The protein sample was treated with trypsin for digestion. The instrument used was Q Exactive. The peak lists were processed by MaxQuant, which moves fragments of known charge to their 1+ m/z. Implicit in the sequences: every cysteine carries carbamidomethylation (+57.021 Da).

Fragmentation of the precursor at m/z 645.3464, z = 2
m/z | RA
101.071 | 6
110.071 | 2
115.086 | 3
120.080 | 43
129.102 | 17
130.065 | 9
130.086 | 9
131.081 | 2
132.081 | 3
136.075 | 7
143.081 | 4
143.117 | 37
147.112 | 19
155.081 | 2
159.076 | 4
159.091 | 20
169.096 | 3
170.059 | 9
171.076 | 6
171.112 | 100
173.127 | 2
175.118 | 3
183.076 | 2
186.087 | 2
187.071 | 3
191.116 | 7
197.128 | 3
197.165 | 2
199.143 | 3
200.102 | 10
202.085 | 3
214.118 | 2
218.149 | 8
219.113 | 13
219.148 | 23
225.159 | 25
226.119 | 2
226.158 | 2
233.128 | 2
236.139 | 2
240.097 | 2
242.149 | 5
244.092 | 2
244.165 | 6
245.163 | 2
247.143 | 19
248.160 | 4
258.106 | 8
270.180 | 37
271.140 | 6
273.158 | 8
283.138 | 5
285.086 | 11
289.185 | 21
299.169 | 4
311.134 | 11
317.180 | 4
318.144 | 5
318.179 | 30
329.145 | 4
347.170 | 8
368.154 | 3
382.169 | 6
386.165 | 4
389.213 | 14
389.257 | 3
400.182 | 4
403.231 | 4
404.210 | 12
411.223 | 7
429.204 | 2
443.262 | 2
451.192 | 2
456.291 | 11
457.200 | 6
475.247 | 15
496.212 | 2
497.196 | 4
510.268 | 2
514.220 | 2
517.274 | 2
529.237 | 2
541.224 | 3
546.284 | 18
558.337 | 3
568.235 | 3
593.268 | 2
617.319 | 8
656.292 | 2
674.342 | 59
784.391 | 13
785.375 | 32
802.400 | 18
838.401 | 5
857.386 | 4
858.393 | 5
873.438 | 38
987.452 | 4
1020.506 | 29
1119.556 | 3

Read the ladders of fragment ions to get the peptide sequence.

Given a precursor m/z of 645.3464 and a charge of 2+, the neutral mass equals 1288.678 Da.

y series, C-terminal residue first, counted from water plus a proton (19.018):
y1 147.112: +128.094 = K
y2 218.149: +71.037 = A
y3 289.185: +71.036 = A
y4 404.210: +115.025 = D
y5 475.247: +71.037 = A
y6 546.284: +71.037 = A
y7 617.319: +71.035 = A
y8 674.342: +57.023 = G
y9 802.400: +128.058 = Q
y10 873.438: +71.038 = A
y11 1020.506: +147.068 = F
Interval from the last y ion to the full peptide (MH+): 269.18 = tentatively L/I + R, order unknown

b series, N-terminal end first, starting from the mass of a proton (1.007):
b2 171.112: +170.105 = tentatively A + V, or G + L/I, order unknown
b3 270.180: +99.068 = V

Sequence with mass gaps: (170.105 Da)VFAQGAAADAAK.

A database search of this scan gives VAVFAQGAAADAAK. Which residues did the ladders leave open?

VA accounts for the 170.105 gap (calc. 170.106).
Its calculated mass is 1288.678 Da, and the precursor gives 1288.678.

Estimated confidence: 99%
Fragment annotation: 147.112 is y1, 218.149 is y2, 289.185 is y3, 404.210 is y4, 475.247 is y5, 546.284 is y6, 617.319 is y7, 674.342 is y8, 802.400 is y9, 873.438 is y10, 1020.506 is y11, 171.112 is b2, 270.180 is b3, 129.102 is y1-H2O, 130.086 is y1-NH3, 784.391 is y9-H2O, 785.375 is y9-NH3, 143.117 is a2, 115.086 is internal AA-CO, 143.081 is internal AA, 159.076 is internal AD-CO, 186.087 is internal QG, 187.071 is internal AD, 191.116 is internal FA-CO, 200.102 is internal AQ, 214.118 is internal AAA, 219.113 is internal FA, 219.148 is internal VF-CO, 247.143 is internal VF, 258.106 is internal AAD, 271.140 is internal GAAA, 318.179 is internal AVF, 329.145 is internal AAAD, 347.170 is internal FAQ, 389.213 is internal AVFA, 101.071 is imm Q, 120.080 is imm F